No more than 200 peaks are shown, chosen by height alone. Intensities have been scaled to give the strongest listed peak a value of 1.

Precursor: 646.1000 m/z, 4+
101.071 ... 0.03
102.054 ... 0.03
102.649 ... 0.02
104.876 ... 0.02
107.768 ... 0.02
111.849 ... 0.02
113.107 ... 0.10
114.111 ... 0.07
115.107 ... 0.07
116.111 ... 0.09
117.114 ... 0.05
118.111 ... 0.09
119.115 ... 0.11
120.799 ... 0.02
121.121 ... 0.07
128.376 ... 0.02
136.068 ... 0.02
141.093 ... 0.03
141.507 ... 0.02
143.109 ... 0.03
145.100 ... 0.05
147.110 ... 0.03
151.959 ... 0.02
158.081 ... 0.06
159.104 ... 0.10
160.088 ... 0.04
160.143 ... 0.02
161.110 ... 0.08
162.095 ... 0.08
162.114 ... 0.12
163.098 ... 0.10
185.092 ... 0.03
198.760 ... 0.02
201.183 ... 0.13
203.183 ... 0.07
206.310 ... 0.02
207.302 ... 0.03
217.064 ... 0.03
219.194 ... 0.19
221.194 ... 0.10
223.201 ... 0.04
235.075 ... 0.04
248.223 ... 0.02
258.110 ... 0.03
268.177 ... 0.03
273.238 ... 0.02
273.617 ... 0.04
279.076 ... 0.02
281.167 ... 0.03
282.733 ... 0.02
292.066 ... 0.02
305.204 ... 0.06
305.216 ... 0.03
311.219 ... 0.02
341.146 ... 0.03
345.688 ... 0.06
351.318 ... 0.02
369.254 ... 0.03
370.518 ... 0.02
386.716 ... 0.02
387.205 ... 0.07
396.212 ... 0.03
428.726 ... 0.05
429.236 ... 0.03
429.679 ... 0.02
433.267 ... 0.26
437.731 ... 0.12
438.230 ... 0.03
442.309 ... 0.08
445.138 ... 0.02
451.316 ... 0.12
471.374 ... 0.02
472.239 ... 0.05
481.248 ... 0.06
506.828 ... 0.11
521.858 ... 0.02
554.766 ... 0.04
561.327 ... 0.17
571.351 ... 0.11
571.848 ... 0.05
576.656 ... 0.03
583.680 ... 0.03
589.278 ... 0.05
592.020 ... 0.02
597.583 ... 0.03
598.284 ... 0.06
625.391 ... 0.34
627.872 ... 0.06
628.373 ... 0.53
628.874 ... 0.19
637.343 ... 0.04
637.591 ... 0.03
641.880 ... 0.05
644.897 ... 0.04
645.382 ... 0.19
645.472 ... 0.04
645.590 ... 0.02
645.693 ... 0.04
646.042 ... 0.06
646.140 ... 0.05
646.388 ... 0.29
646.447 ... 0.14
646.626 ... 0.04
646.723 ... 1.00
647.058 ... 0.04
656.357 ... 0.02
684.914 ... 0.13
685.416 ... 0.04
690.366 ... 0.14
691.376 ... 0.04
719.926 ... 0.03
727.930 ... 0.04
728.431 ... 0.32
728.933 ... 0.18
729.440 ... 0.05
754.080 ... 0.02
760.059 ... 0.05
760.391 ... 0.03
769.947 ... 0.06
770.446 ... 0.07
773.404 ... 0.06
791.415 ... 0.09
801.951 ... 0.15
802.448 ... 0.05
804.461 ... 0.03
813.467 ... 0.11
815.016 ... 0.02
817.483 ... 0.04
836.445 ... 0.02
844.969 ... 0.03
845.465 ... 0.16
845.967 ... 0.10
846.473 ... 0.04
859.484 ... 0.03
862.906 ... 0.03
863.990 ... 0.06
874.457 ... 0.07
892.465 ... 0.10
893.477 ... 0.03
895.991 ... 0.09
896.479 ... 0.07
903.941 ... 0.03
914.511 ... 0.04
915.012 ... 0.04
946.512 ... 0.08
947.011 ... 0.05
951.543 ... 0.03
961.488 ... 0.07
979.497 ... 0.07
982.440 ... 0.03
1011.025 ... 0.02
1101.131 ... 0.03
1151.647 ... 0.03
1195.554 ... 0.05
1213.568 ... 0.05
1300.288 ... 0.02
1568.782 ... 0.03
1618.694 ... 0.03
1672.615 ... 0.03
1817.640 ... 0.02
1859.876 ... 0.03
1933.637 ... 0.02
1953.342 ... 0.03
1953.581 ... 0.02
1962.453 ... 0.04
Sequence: [+304.2054]-QQETTSM[+15.9949]SLNEEK[+304.2054]K[+304.2054]
Estimated probability: 0.99
Chemical formula: C87[13C]21H185N28[15N]3O38S
Calculated monoisotopic mass: 2580.3833 Da
Intensity explained: 46%
Bond coverage: 13 of 13
Neutral mass: 2580.371 Da
Peak identities: [(451.316, "y_1"), (442.309, "y_2++"), (506.828, "y_3++"), (571.351, "y_4++"), (628.373, "y_5++"), (684.914, "y_6++"), (728.431, "y_7++"), (801.951, "y_8++"), (845.465, "y_9++"), (895.991, "y_10++"), (946.512, "y_11++"), (1011.025, "y_12++"), (433.267, "b_1"), (561.327, "b_2"), (690.366, "b_3"), (791.415, "b_4"), (892.465, "b_5"), (979.497, "b_6"), (1213.568, "b_8"), (719.926, "y_7-NH3++"), (769.947, "y_8-CH4SO++"), (813.467, "y_9-CH4SO++"), (863.990, "y_10-CH4SO++"), (914.511, "y_11-CH4SO++"), (773.404, "b_4-H2O"), (874.457, "b_5-H2O"), (961.488, "b_6-H2O"), (1195.554, "b_8-H2O"), (217.064, "SM[+15.9949]-H2O internal"), (235.075, "SM[+15.9949] internal"), (258.110, "QE internal"), (101.071, "immonium Q"), (102.054, "immonium E"), (305.216, "tag ion"), (113.107, "reporter ion"), (114.111, "reporter ion"), (115.107, "reporter ion"), (116.111, "reporter ion"), (117.114, "reporter ion"), (118.111, "reporter ion"), (119.115, "reporter ion"), (121.121, "reporter ion"), (571.848, "y_4++ M+1"), (628.874, "y_5++ M+1"), (685.416, "y_6++ M+1"), (691.376, "b_3 M+1"), (728.933, "y_7++ M+1"), (729.440, "y_7++ M+2"), (770.446, "y_8-CH4SO++ M+1"), (802.448, "y_8++ M+1"), (845.967, "y_9++ M+1"), (846.473, "y_9++ M+2"), (893.477, "b_5 M+1"), (896.479, "y_10++ M+1"), (915.012, "y_11-CH4SO++ M+1"), (947.011, "y_11++ M+1")]

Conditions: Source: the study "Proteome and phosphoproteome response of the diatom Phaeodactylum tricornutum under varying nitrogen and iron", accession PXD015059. Origin (species): Phaeodactylum tricornutum. Sample conditions: material: cells; fraction: fraction 2. The instrument in this experiment was LTQ Orbitrap Velos.